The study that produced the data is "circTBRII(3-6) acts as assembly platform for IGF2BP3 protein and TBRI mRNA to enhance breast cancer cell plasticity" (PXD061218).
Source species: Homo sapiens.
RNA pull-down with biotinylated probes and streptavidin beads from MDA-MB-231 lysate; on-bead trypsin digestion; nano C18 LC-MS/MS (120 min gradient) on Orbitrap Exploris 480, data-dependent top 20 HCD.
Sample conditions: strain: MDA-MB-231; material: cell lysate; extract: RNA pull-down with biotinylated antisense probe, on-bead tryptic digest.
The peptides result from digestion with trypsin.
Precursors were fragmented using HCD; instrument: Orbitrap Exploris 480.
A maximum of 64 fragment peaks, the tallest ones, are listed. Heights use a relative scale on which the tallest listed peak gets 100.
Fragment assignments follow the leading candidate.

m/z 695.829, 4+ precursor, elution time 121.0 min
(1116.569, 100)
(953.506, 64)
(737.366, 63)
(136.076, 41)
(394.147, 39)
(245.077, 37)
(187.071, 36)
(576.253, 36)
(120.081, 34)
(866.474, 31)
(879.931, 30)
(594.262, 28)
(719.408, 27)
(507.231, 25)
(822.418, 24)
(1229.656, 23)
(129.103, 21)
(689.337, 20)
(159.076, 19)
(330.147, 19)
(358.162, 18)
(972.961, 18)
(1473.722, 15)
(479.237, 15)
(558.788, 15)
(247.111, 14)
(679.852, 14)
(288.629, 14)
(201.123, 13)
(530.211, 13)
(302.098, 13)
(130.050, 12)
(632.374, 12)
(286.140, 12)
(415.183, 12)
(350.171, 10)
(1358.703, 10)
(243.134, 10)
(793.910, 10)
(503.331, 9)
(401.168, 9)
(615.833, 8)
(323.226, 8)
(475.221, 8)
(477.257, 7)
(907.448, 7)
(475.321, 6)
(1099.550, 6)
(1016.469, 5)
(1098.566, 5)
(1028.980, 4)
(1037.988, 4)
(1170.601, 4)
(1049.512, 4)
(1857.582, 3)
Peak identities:
y4 503.331
y5 632.374
y6 719.408
y7 866.474
y8 953.506
y8++ 477.257
y9 1116.569
y9++ 558.788
y10 1229.656
y11 1358.703
y11++ 679.852
y12 1473.722
y12++ 737.366
y13++ 793.910
y14++ 822.418
y15++ 879.931
y17++ 972.961
b2 247.111
b3 394.147
b4 507.231
b5 594.262
y1-H2O 129.103
y9-H2O 1098.566
y9-NH3 1099.550
y18-NH3++ 1028.980
b3-CH4SO 330.147
b5-H2O 576.253
b6-H2O 689.337
a4 479.237
internal-EG-CO 159.076
internal-EG 187.071
internal-IS 201.123
internal-LE 243.134
internal-ED 245.077
internal-DGL 286.140
internal-GED 302.098
internal-LDE 358.162
internal-DGLD 401.168
internal-EDGL 415.183
immonium F 120.081
immonium Y 136.076
Top hit: M[Oxidation]VM[Oxidation]ISLEGEDGLDEIYSFSESLRK
Estimated confidence: 99%
PTMs: oxidation on M1 and oxidation on M3
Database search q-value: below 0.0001
Taxon: Homo sapiens
Observed mass: 2779.287 Da